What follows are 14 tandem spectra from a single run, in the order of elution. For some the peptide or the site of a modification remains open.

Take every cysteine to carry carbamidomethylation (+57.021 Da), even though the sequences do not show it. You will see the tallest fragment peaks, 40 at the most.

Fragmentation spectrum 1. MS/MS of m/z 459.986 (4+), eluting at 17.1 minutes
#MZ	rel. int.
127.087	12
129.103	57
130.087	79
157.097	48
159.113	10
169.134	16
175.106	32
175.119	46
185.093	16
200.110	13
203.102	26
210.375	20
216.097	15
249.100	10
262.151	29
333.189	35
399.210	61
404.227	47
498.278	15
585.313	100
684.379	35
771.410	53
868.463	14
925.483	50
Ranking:
* TTDSKEHIGPSVSVHSR [almost certain]
PTMs: none; Explained intensity: 59%; Order not fixed by the main ion series: D3-I8
Explained peaks:
* 585.313 = y5
* 399.210 = y3
* 771.410 = y7
* 925.483 = y9
* 175.119 = y1
* 684.379 = y6
* 175.106 = a2
* 262.151 = y2
* 203.102 = b2
* 185.093 = b2-H2O
* 498.278 = y4
* 868.463 = y8
* 200.110 = y3^2+

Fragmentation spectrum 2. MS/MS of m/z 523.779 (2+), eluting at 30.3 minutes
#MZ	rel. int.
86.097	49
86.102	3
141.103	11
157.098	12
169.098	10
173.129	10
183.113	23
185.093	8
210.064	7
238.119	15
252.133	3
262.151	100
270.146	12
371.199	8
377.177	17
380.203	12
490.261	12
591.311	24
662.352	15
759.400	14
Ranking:
* PSSLASLESR [more likely than not]
Explained peaks:
* 262.151 = y2
* 86.097 = immonium L/I
* 591.311 = y5
* 662.352 = y6
* 157.098 = a2
* 185.093 = b2

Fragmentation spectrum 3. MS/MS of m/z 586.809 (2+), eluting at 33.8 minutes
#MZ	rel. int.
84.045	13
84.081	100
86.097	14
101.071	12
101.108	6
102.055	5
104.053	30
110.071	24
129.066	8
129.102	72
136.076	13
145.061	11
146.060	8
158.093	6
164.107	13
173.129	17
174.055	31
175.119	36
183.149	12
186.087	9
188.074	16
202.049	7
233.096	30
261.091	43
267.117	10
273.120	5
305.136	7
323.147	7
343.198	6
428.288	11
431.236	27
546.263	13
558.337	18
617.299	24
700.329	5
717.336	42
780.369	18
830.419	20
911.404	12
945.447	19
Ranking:
* KVDLPCAVDR [highly likely]
PTMs: only the fixed ones; Explained intensity: 33%; Order not fixed by the main ion series: K1-V2, P5-D9
Explained peaks:
* 84.081 = immonium K-NH3
* 717.336 = y6
* 175.119 = y1
* 830.419 = y7
* 945.447 = y8
* 86.097 = immonium L/I
* 343.198 = b3
* 158.093 = y1-NH3
* 101.108 = a1
* 273.120 = y2-NH3
Another precursor seems to contribute: MEMYADANAR (2+), giving b2 261.091, y4 431.236, y5 546.263, y6 617.299, y7 780.369, y8 911.404

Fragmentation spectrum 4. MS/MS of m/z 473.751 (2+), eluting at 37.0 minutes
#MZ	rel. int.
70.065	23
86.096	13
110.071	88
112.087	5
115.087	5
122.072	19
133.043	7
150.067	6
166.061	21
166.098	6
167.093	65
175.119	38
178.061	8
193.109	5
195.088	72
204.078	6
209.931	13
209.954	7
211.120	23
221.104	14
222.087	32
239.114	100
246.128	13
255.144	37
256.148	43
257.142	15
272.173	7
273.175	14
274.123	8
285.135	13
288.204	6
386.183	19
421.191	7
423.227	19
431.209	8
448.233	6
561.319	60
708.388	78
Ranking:
* THFLCIR [almost certain]
PTMs: only the fixed ones; Explained intensity: 58%; Order not fixed by the main ion series: none
Explained peaks:
* 239.114 = b2
* 110.071 = immonium H
* 708.388 = y5
* 561.319 = y4
* 175.119 = y1
* 211.120 = a2
* 423.227 = y6^2+
* 386.183 = b3
* 257.142 = internal HF-CO
* 221.104 = b2-H2O
* 86.096 = immonium L/I
* 285.135 = internal HF
* 246.128 = internal LC-CO
* 431.209 = y3-NH3
* 274.123 = internal LC
* 421.191 = internal FLC
* 133.043 = immonium C(cam)
* 448.233 = y3
* 288.204 = y2
* 112.087 = immonium R-NH3

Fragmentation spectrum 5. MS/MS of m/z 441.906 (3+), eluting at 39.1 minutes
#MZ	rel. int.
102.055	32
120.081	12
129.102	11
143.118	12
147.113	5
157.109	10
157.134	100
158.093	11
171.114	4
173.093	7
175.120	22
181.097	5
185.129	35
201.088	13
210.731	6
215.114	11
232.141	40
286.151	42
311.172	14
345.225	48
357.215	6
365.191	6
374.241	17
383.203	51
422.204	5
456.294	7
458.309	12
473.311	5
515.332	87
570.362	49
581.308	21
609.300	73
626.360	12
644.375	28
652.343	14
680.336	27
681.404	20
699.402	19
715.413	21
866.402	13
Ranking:
* REPPEAEGLLGR [almost certain]
PTMs: none; Explained intensity: 66%; Order not fixed by the main ion series: R1-E2, P4-E5
Explained peaks:
* 515.332 = y5
* 609.300 = b5
* 383.203 = b3
* 345.225 = y3
* 286.151 = b2
* 232.141 = y2
* 102.055 = immonium E
* 644.375 = y6
* 680.336 = b6
* 175.120 = y1
* 715.413 = y7
* 581.308 = a5
* 652.343 = a6
* 201.088 = internal EA
* 866.402 = b8
* 458.309 = y4
* 143.118 = internal GL-CO
* 626.360 = y6-H2O
* 215.114 = y2-NH3
* 158.093 = y1-NH3
* 157.109 = y1-H2O
* 173.093 = internal EA-CO
* 365.191 = b3-H2O
* 171.114 = internal GL

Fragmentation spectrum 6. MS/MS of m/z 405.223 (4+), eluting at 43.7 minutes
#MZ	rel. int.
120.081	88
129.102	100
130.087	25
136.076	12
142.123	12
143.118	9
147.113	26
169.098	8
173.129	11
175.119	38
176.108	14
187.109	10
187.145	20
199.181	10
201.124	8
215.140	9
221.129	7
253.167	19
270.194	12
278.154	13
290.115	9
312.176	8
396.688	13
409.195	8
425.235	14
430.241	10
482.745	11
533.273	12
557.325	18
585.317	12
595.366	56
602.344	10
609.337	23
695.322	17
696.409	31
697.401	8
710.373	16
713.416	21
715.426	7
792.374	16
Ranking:
* LLRPSMKPGGTAMMK [highly likely]
PTMs: none; Explained intensity: 29%; Order not fixed by the main ion series: L1-K7, G9-A12
Explained peaks:
* 129.102 = y1-H2O
* 147.113 = y1
* 130.087 = y1-NH3
* 695.322 = y7
* 792.374 = y8
* 278.154 = y2
* 396.688 = y8^2+
* 199.181 = a2
* 409.195 = y3

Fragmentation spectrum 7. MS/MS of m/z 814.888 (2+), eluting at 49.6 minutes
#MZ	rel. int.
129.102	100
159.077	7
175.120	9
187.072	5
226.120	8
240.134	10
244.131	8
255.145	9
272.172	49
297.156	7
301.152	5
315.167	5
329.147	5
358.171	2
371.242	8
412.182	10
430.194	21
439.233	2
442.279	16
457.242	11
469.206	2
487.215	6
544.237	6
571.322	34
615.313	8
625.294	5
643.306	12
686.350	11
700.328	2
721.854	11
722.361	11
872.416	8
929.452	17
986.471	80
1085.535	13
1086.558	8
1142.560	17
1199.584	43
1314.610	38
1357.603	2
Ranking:
* GEKDGGVGGWDEAVPR [almost certain]
PTMs: none; Explained intensity: 77%; Order not fixed by the main ion series: G1-E2, G9-W10
Explained peaks:
* 986.471 = y9
* 272.172 = y2
* 1199.584 = y12
* 1314.610 = y13
* 571.322 = y5
* 430.194 = b4
* 1142.560 = y11
* 929.452 = y8
* 442.279 = y4
* 1085.535 = y10
* 643.306 = b7
* 722.361 = y14^2+ isotope
* 721.854 = y14^2+
* 686.350 = y6
* 412.182 = b4-H2O
* 255.145 = y2-NH3
* 175.120 = y1
* 615.313 = a7
* 371.242 = y3
* 244.131 = internal KD
* 297.156 = b3-H2O
* 159.077 = a2
* 544.237 = b6
* 487.215 = b5
* 301.152 = internal KDG
* 625.294 = b7-H2O
* 187.072 = b2
* 315.167 = b3
* 329.147 = internal DGGV
* 700.328 = b8
* 358.171 = internal KDGG
* 469.206 = b5-H2O
* 1357.603 = b14

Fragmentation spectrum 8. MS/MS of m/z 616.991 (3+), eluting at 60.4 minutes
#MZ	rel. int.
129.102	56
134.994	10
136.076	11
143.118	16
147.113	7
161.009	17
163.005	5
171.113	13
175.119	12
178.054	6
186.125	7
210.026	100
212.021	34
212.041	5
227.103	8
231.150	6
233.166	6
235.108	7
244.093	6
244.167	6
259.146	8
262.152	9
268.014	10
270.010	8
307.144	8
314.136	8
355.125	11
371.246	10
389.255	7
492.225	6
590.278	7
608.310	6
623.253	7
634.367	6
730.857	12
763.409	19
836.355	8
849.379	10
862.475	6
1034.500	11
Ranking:
* KFIPESIGKDIENACK [highly likely]
PTMs: only the fixed ones; Explained intensity: 29%; Order not fixed by the main ion series: K1-I3, P4-I7, G8-K9, D10-E12, N13-A14
Explained peaks:
* 129.102 = y1-H2O
* 730.857 = y13^2+
* 1034.500 = y9
* 371.246 = b3-H2O
* 849.379 = y7
* 314.136 = internal PES
* 259.146 = b2-NH3
* 307.144 = y2
* 186.125 = b3-H2O^2+
* 389.255 = b3
* 147.113 = y1
* 492.225 = y4

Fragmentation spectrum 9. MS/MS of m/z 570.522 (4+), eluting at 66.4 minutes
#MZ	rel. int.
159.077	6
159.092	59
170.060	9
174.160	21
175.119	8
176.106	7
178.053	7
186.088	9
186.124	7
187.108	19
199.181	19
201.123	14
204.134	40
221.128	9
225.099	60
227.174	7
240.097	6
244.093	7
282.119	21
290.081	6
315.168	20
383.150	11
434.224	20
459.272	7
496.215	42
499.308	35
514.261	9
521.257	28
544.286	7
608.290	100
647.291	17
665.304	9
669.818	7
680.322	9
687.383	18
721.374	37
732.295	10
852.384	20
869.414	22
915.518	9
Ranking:
* SHGVDIAGDKAACEFLSSTEGK [highly likely]
PTMs: only the fixed ones; Explained intensity: 57%; Order not fixed by the main ion series: S1-H2, V4-D5, I6-D9, K10-F15, T19-E20, G21-K22
Explained peaks:
* 608.290 = y6
* 225.099 = b2
* 496.215 = b5
* 204.134 = y2
* 721.374 = y7
* 521.257 = y5
* 282.119 = b3
* 434.224 = y4
* 315.168 = y3-H2O
* 852.384 = b9
* 187.108 = y2-NH3
* 201.123 = internal LS
* 244.093 = internal AGD
* 186.124 = y2-H2O
* 290.081 = internal CE

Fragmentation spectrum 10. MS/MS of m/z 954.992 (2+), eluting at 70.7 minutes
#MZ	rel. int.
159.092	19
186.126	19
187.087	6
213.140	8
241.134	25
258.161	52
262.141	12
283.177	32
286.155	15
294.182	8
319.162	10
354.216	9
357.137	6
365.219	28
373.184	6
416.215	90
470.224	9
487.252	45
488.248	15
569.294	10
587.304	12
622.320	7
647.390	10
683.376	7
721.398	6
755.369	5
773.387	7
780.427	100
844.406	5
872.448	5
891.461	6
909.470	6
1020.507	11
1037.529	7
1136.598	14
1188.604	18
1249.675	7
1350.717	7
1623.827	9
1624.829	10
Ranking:
* WVSGETLVQEPPVAPGKD [almost certain]
PTMs: none; Explained intensity: 83%; Order not fixed by the main ion series: W1-V2, G4-E5, P12-V13, K17-D18
Explained peaks:
* 780.427 = y8
* 416.215 = y4
* 258.161 = a2
* 487.252 = y5
* 283.177 = internal PGK
* 365.219 = internal PPVA
* 186.126 = internal GK
* 159.092 = immonium W
* 286.155 = b2
* 1136.598 = y11
* 262.141 = y2
* 1020.507 = y10-NH3
* 569.294 = y6-NH3
* 1624.829 = y16 isotope
* 319.162 = y3
* 470.224 = y5-NH3
* 1623.827 = y16
* 354.216 = internal APGK
* 294.182 = internal PPV
* 773.387 = b7
* 1037.529 = y10
* 1249.675 = y12
* 683.376 = y7
* 1350.717 = y13
* 909.470 = y9
* 891.461 = y9-H2O
* 373.184 = b3
* 872.448 = b8
* 755.369 = b7-H2O

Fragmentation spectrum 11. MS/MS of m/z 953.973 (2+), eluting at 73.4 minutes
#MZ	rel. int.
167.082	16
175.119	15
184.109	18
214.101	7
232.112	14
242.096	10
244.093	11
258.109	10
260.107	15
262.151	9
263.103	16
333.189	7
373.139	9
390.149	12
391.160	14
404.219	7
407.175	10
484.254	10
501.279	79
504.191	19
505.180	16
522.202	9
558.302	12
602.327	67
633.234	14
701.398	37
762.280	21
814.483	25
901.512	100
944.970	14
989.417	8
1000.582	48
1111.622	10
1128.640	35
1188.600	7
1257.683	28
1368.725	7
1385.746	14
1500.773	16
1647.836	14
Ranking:
* QMFDQEQVSLVTPAASR [almost certain]
PTMs: none; Explained intensity: 91%; Order not fixed by the main ion series: Q1-M2, P13-A14
Explained peaks:
* 901.512 = y9
* 501.279 = y5
* 602.327 = y6
* 1000.582 = y10
* 701.398 = y7
* 1128.640 = y11
* 1257.683 = y12
* 814.483 = y8
* 762.280 = b6-NH3
* 504.191 = b4-H2O
* 263.103 = internal FD
* 1500.773 = y14
* 505.180 = b4-NH3
* 175.119 = y1
* 260.107 = b2
* 944.970 = prec-H2O^2+
* 633.234 = b5-NH3
* 232.112 = a2
* 1647.836 = y15
* 1385.746 = y13
* 391.160 = internal FDQ
* 390.149 = b3-NH3
* 244.093 = internal DQ
* 407.175 = b3
* 242.096 = b2-H2O
* 258.109 = internal QE
* 484.254 = y5-NH3
* 1111.622 = y11-NH3
* 373.139 = internal DQE
* 522.202 = b4
* 262.151 = y2
* 1368.725 = y13-NH3
* 333.189 = y3

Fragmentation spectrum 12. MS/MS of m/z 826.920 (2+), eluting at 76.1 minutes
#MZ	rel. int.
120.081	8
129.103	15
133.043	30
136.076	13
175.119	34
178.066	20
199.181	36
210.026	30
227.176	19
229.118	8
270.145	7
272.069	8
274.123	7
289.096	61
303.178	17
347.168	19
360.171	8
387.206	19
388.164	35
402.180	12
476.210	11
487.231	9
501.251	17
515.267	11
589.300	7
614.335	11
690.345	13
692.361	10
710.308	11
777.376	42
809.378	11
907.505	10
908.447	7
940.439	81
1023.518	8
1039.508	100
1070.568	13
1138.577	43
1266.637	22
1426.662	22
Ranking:
* IICQVVYSTIEGDR [almost certain]
PTMs: only the fixed ones; Explained intensity: 78%; Order not fixed by the main ion series: G12-D13
Explained peaks:
* 1039.508 = y9
* 940.439 = y8
* 289.096 = internal CQ
* 1138.577 = y10
* 777.376 = y7
* 199.181 = a2
* 388.164 = internal CQV
* 175.119 = y1
* 133.043 = immonium C(cam)
* 1426.662 = y12
* 1266.637 = y11
* 227.176 = b2
* 347.168 = y3
* 387.206 = b3
* 501.251 = internal ICQV
* 690.345 = y6
* 136.076 = immonium Y
* 402.180 = internal ICQ
* 614.335 = b5
* 476.210 = y4
* 515.267 = b4
* 487.231 = internal CQVV
* 274.123 = internal IC
* 589.300 = y5

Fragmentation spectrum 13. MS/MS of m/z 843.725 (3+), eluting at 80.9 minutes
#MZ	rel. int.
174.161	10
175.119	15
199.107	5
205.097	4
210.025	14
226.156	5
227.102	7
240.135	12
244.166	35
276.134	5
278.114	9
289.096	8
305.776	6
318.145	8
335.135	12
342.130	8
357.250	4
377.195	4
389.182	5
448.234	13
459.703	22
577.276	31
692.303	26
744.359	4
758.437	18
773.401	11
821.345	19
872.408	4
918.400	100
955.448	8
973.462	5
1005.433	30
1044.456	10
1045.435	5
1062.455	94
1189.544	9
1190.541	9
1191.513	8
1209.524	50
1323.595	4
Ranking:
* EKQTEGAGATFSLFGSPEDEAAMR [almost certain]
PTMs: none; Explained intensity: 76%; Order not fixed by the main ion series: E1-A7, G8-A9, F11-L13, A22-M23
Explained peaks:
* 918.400 = y8
* 1062.455 = y10
* 1209.524 = y11
* 577.276 = y5
* 1005.433 = y9
* 692.303 = y6
* 459.703 = y8^2+
* 821.345 = y7
* 175.119 = y1
* 448.234 = y4
* 240.135 = b2-H2O
* 1190.541 = b12-NH3
* 1189.544 = b12-H2O
* 955.448 = b10-H2O
* 342.130 = internal PED
* 1191.513 = y11-H2O
* 227.102 = internal PE
* 1045.435 = y10-NH3
* 199.107 = internal PE-CO
* 389.182 = internal FGSP
* 973.462 = b10
* 377.195 = y3
* 205.097 = internal FG
* 744.359 = b7
* 872.408 = b9

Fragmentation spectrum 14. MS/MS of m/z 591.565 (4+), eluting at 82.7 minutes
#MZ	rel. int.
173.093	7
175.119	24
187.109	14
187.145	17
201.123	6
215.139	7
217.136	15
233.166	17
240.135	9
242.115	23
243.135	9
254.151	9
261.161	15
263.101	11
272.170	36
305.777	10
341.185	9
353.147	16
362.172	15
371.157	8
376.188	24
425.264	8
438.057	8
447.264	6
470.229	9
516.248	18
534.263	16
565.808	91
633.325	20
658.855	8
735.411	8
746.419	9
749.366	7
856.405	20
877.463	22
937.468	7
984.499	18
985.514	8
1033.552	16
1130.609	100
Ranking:
* SALFDVIETASVPGVSEEEKKK [highly likely]
PTMs: none; Explained intensity: 63%; Order not fixed by the main ion series: S1-D5, E8-A10, S11-V12, G14-V15, S16-K22
Explained peaks:
* 1130.609 = y10
* 565.808 = y10^2+
* 376.188 = internal LFD
* 877.463 = y7
* 633.325 = b6
* 516.248 = b5-H2O
* 233.166 = internal LF-CO
* 1033.552 = y9
* 534.263 = b5
* 261.161 = internal LF
* 362.172 = internal FDV
* 187.109 = internal SV
* 263.101 = internal FD
* 254.151 = b3-H2O
* 746.419 = b7
* 341.185 = internal SVPG
* 470.229 = internal PGVSE
* 243.135 = internal IE
* 658.855 = y12^2+
* 215.139 = internal IE-CO
* 173.093 = internal TA

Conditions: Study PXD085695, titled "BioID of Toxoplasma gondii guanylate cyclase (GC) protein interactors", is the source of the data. Taxonomy: Toxoplasma gondii RH. The study looks for proteins that interact with the Toxoplasma gondii guanylate cyclase (GC) complex using BioID proximity labeling. Tachyzoites expressing endogenously tagged GC-BirA-3HA and parental untagged tachyzoites were labeled with biotin, and biotinylated proteins were captured on streptavidin beads and identified by LC-MS/MS, with two biological replicates per line. Conditions of this sample: strain: RH; material: tachyzoites (purified from human foreskin fibroblasts); treatment: biotin 160 µM; time: 18 h; medium: D10 medium on human foreskin fibroblasts; extract: streptavidin pull-down of biotinylated proteins, on-bead trypsin digest. Proteins were cut into peptides with trypsin. Instrument for these spectra: Q Exactive.